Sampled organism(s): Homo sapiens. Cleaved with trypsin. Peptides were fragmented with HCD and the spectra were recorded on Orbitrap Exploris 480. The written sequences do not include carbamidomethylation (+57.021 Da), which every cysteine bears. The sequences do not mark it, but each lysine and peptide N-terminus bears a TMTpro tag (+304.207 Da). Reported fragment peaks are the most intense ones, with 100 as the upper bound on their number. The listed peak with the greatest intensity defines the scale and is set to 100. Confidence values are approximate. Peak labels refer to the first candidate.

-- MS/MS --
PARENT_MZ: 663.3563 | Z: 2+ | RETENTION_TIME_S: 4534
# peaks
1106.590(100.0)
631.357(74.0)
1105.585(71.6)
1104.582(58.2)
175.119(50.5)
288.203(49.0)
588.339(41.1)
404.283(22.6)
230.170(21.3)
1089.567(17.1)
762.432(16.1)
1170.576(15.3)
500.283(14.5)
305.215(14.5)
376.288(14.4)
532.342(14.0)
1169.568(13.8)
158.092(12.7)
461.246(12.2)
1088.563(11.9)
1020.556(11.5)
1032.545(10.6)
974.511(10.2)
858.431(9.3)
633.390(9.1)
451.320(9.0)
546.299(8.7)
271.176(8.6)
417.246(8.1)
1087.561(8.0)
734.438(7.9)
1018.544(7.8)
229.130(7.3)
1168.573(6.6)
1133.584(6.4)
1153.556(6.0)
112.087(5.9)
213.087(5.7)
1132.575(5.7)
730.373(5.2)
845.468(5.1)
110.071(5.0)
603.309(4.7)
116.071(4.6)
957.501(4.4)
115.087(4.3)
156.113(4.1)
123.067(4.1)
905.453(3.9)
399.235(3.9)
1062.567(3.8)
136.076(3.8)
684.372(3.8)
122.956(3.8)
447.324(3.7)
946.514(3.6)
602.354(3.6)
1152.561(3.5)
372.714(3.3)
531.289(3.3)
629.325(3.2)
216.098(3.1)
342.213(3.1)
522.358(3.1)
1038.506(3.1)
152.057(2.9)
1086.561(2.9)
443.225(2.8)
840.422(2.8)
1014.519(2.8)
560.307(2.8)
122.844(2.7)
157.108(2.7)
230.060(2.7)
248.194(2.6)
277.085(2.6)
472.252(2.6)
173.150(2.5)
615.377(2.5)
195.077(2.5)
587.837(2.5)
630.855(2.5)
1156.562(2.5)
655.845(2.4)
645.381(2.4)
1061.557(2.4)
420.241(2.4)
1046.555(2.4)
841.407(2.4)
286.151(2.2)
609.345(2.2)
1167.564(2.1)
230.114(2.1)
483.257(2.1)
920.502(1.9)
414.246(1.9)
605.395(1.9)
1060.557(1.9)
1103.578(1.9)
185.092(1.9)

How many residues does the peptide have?
Peptide length = 8 residues.

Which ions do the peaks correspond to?
mz,ion
631.36,precursor-CH4SO++
175.12,y1
288.20,y2
404.28,b1
762.43,b4
500.28,y4-CH4SO
305.22,cleaved tag
376.29,a1
532.34,b2
158.09,y1-NH3
974.51,b6-CH4SO
858.43,y7-CH4SO
633.39,b3
271.18,y2-NH3
417.25,y3
734.44,a4
1133.58,b7-H2O
112.09,imm(R-NH3)
730.37,y6-CH4SO
845.47,b5-CH4SO
399.24,y3-H2O
629.33,y5-CH4SO
1038.51,b6
157.11,y1-H2O
615.38,b3-H2O
605.40,a3

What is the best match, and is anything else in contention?
VQTEM[Oxidation]ELR - 0.99